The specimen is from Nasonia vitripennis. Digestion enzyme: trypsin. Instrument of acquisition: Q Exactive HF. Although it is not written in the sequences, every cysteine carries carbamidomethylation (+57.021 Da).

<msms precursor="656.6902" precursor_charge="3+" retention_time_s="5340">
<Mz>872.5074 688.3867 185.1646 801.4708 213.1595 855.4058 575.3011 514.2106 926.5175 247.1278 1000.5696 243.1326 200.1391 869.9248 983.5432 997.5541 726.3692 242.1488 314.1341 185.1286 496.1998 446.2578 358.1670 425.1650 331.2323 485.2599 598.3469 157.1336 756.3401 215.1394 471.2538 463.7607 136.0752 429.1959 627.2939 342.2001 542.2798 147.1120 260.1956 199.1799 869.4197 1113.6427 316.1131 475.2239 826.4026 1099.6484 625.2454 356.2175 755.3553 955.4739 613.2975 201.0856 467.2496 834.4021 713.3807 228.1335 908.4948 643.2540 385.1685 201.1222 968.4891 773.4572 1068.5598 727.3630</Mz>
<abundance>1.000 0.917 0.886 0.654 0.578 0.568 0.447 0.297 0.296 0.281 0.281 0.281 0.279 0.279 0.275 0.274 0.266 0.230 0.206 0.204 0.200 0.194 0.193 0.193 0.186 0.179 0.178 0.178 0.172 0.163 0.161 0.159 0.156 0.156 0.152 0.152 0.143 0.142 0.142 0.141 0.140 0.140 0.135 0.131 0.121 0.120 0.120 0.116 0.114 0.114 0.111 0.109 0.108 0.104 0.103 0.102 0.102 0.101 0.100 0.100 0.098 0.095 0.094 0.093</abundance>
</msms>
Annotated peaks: 147.1120 = y1 | 157.1336 = internal AL-CO | 185.1286 = internal AL | 185.1646 = a2 | 201.0856 = internal AE | 213.1595 = b2 | 215.1394 = internal IE-CO | 242.1488 = internal LQ | 243.1326 = internal IE | 260.1956 = y2 | 314.1341 = internal PTD | 316.1131 = internal DAE | 331.2323 = y3 | 342.2001 = b3 | 356.2175 = internal LLE | 385.1685 = internal PTDA | 429.1959 = internal DAEL | 446.2578 = y4 | 514.2106 = internal PTDAE | 575.3011 = y5 | 627.2939 = internal PTDAEL | 688.3867 = y6 | 726.3692 = b7 | 801.4708 = y7 | 855.4058 = b8 | 869.9248 = y16-NH3(2+) | 872.5074 = y8 | 968.4891 = b9 | 983.5432 = y9-NH3 | 1000.5696 = y9 | 1113.6427 = y10
Possible identities:
1. VIEPTDAELQALLEDALK (99%)
Mods: none
Intensity explained: 66%
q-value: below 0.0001
Protein: peptidylprolyl isomerase (100679156, A0A7M7H695)
Organism: Nasonia vitripennis
Observed mass: 1967.049 Da
Order taken from the database: V1-I2, P4-A7